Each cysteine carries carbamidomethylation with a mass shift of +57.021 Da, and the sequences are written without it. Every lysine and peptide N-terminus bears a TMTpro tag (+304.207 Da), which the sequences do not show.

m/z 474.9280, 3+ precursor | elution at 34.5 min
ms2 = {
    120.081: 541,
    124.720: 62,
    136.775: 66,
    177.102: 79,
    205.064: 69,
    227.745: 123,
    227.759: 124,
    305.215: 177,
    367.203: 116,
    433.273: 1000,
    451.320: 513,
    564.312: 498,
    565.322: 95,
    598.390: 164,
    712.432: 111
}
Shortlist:
#1 QMM[Oxidation]GGFK (prob. 98%)
Mods: oxidation on M3; Formula: C50[13C]14H105N11[15N]4O16S2; Calculated monoisotopic mass: 1421.7656 Da; Precursor error: -2.4 ppm; Explained intensity: 82%; Source protein: Protein kinase C and casein kinase substrate in neurons protein 2 (PACSIN2, Q9UNF0); Residues: 123-129; Residues whose order the peaks leave open: none
Assignments: 451.32 [y1], 598.39 [y2], 712.43 [y4], 433.27 [b1], 564.31 [b2], 205.06 [int(M[Oxidation]G)], 120.08 [imm. F], 305.22 [cleaved tag]

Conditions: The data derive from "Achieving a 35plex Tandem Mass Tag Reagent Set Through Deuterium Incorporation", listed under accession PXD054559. The sample analysed here came from Homo sapiens. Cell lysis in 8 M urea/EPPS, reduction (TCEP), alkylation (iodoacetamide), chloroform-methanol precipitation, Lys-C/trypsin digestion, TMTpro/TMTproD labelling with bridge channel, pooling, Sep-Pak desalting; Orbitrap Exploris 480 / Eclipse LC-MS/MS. Conditions of this sample: material: cells. The digest was prepared with trypsin. The fragmentation method was HCD.